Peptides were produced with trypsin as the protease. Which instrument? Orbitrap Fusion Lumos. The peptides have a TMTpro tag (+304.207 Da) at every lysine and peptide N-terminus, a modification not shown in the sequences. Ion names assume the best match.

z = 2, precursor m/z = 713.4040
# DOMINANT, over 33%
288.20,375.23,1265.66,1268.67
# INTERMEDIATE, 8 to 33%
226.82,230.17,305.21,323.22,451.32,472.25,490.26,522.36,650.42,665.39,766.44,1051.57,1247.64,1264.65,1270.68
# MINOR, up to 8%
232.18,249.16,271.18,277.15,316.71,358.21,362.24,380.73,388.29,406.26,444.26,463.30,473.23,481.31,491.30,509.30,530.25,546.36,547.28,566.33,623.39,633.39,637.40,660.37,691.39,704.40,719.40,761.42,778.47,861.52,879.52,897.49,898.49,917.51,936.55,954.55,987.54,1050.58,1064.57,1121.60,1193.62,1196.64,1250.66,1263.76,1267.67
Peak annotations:
- 288.20: y2 +LR
- 375.23: y3 +S
- 490.26: y4 +N(deam)
- 547.28: y5 +G
- 660.37: y6 +L
- 761.42: y7 +T
- 917.51: y9 +GV
- 1064.57: y10 +F
- 362.24: b1 +G
- 509.30: b2 +F
- 566.33: b3 +G
- 665.39: b4 +V
- 766.44: b5 +T
- 879.52: b6 +L
- 936.55: b7 +G
- 1051.57: b8 +N(deam)
- 271.18: y2-NH3
- 358.21: y3-NH3
- 472.25: y4-H2O
- 473.23: y4-NH3
- 530.25: y5-NH3
- 491.30: b2-H2O
- 861.52: b6-H2O
- 481.31: a2
- 637.40: a4
- 704.40: p-H2O^2
- 305.21: tag ion
Candidate: GFGVTLGN(deam)SLR
Conf.: near certain, 99%
Close rivals: -
Modifications: deamidation on N8; Molecular formula: C57[13C]7H105N15[15N]2O19; Calculated mass: 1424.7948 Da; Share of listed intensity explained: 45%; Bonds covered: 9 of 10; Source protein: DNA-directed RNA polymerase subunit alpha (rpoA, Q6MJ36); Organism: Bdellovibrio bacteriovorus; Precursor neutral mass: 1424.793 Da